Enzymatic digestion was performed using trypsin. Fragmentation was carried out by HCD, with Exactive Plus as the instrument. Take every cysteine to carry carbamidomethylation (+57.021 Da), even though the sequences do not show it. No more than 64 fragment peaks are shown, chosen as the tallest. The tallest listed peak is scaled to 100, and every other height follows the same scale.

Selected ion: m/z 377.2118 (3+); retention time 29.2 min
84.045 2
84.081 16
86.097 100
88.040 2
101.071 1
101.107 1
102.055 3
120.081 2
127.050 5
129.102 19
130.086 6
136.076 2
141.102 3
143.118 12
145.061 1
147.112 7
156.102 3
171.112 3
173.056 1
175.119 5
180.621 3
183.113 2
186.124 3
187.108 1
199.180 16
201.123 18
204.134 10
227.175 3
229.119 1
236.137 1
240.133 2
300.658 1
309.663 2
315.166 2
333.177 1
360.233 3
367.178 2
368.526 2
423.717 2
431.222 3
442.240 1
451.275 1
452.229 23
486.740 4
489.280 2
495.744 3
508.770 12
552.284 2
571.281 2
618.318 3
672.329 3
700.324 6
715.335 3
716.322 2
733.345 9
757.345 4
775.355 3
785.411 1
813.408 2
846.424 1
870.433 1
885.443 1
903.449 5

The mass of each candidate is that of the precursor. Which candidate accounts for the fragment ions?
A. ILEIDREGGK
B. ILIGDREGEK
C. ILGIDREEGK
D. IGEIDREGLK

C. b and y ions with a match: 6 for A, 10 for B, 13 for C and 5 for D.

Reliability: very high, 99%
Matched peaks: 147.112 [y(1)+], 204.134 [y(2)+], 333.177 [y(3)+], 618.318 [y(5)+], 309.663 [y(5)++], 733.345 [y(6)+], 367.178 [y(6)++], 846.424 [y(7)+], 423.717 [y(7)++], 903.449 [y(8)+], 452.229 [y(8)++], 508.770 [y(9)++], 227.175 [b(2)+], 129.102 [y(1)-H2O+], 130.086 [y(1)-NH3+], 186.124 [y(2)-H2O+], 187.108 [y(2)-NH3+], 315.166 [y(3)-H2O+], 300.658 [y(5)-H2O++], 715.335 [y(6)-H2O+], 716.322 [y(6)-NH3+], 885.443 [y(8)-H2O+], 199.180 [a(2)+], 143.118 [internal LG-CO], 171.112 [internal LG], 201.123 [internal ID-CO], 229.119 [internal ID], 442.240 [internal GIDR], 84.045 [imm(E-H2O)], 84.081 [imm(K-NH3)], 86.097 [imm(L/I)], 88.040 [imm(D)], 101.107 [imm(K)], 102.055 [imm(E)]